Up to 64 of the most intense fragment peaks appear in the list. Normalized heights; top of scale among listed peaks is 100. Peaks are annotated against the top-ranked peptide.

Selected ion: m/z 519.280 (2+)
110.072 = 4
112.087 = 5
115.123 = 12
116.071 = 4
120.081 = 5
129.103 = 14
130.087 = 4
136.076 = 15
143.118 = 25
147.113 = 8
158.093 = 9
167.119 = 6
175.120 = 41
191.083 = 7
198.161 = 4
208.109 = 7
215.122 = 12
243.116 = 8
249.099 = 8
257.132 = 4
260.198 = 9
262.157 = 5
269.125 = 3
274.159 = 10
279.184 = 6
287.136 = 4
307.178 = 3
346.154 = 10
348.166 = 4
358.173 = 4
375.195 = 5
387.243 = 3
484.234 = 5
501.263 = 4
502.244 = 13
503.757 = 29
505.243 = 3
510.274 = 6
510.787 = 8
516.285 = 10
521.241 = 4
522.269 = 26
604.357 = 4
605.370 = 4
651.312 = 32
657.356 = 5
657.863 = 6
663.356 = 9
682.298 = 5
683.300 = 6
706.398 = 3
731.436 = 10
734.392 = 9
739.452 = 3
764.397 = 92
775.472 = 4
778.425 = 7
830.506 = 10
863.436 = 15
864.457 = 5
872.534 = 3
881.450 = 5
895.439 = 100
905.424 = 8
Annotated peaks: Imm-R-NH3 at 112.09, a1 at 115.12, Imm-F at 120.08, y1-NH3 at 158.09, y1 at 175.12, b2-NH3 at 257.13, b2 at 274.16, y2-NH3 at 287.14, y3-NH3 at 358.17, b3 at 387.24, y4-NH3 at 505.24, prec-H2O^2+ at 510.27, b4 at 516.29, MLEF internal at 521.24, y4 at 522.27, y5 at 651.31, b5 at 663.36, a6 at 706.40, b6 at 734.39, y6 at 764.40, b7 at 863.44, y7 at 895.44
Candidates: {"K(me)MLEFAER": "probable"}
Formula: C46H76N12O13S
Theoretical neutral mass: 1036.5376 Da
Explained intensity: 56%
Bonds covered: 7 of 7
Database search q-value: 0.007
Protein: TPR domain protein (DVU_3112, Q726J5)
Taxon: Nitratidesulfovibrio vulgaris

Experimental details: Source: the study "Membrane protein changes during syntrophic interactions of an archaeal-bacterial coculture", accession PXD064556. Species in the dataset: Nitratidesulfovibrio vulgaris str. Hildenborough and Methanococcus maripaludis S2. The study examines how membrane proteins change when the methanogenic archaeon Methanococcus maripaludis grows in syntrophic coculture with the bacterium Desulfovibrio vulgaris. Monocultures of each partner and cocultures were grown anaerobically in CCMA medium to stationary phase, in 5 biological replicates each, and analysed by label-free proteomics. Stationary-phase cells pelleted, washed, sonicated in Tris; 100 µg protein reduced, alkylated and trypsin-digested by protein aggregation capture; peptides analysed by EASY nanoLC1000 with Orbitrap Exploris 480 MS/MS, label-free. The sample: material: whole cells; medium: CCMA medium, anaerobic, 37 °C; time: stationary phase. The proteins underwent trypsin digestion. For these measurements the instrument was Orbitrap Exploris 480 and fragmentation was done by HCD.